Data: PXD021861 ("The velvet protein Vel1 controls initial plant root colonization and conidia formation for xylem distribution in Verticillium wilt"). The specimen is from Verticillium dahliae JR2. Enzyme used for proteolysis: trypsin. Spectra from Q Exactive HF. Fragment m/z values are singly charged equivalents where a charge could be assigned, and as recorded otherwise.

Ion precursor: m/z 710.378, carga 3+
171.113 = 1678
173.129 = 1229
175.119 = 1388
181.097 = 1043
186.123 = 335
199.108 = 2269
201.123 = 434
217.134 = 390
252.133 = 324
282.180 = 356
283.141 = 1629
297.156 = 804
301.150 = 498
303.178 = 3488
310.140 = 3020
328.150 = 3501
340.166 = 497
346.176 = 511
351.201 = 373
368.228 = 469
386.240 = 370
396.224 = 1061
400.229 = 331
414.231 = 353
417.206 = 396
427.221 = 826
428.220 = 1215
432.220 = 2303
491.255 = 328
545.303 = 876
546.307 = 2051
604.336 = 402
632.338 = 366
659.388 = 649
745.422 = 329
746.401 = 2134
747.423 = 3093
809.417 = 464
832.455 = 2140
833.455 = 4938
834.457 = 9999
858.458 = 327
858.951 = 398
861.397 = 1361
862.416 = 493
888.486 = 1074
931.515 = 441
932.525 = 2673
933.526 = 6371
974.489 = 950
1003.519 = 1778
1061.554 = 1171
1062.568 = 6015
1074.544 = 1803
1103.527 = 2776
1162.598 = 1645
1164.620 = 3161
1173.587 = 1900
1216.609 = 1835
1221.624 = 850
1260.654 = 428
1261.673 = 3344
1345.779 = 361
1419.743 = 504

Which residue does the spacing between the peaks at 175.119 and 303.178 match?
With a residue mass of 128.059, glutamine (Q) matches the gap of 128.059.

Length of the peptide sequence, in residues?
21 residues long.

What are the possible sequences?
GGVSIVGTGGKIEIDNTVEQR, probability 0.99

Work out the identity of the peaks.
ion	m/z
y1	175.119
a3	186.123
b4-H2O	283.141
b4	301.150
y2	303.178
a5	386.240
b5-H2O	396.224
b5	414.231
y3	432.220
y5	632.338
y16 2+	858.458
y7	861.397
y8	974.489
y9	1103.527
y10	1216.609

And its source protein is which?
Vacuolar ATP synthase subunit E (BJF96_g3762, A0A2J8EQU3), residues 182 to 202.

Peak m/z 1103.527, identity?
The signal at m/z 1103.527 corresponds to y9, namely the last 9 residues (EIDNTVEQR), charge 1+.

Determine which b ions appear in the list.
b4 and b5.